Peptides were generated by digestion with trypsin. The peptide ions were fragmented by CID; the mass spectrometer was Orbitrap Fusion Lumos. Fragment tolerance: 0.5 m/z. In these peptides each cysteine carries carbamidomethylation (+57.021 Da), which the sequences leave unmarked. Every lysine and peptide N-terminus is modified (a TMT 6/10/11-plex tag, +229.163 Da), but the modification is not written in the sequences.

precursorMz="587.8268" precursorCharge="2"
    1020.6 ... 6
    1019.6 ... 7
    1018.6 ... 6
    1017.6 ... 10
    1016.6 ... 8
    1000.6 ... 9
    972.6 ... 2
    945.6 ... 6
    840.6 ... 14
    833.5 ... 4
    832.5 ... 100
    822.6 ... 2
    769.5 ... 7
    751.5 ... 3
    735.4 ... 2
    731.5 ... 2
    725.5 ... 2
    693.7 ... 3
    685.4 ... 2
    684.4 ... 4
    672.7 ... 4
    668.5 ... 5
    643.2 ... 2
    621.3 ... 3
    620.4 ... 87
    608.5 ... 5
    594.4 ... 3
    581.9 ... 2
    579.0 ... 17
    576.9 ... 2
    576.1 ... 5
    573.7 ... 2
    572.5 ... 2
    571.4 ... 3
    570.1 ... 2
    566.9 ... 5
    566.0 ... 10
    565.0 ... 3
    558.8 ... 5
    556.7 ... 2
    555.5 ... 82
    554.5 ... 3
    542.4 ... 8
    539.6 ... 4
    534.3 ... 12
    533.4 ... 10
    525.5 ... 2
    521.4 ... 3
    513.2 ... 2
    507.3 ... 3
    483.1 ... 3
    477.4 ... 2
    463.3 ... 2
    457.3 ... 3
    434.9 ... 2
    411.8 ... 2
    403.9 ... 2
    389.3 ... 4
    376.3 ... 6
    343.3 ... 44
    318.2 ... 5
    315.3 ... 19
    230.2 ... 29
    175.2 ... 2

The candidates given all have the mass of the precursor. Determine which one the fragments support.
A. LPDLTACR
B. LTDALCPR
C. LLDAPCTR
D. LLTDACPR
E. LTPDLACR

A
In terms of matched b and y ions, the counts are 11 for A, 5 for B, 6 for C, 5 for D and 7 for E.

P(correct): 0.99
Assignments:
175.2	y1
507.3	y4
620.4	y5
735.4	y6
832.5	y7
343.3	b1
555.5	b3
668.5	b4
769.5	b5
840.6	b6
1000.6	b7
318.2	y2-17
389.3	y3-17
751.5	b5-18
822.6	b6-18
315.3	a1
972.6	a7
579.0	parent-18^2
621.3	y5 M+1
833.5	y7 M+1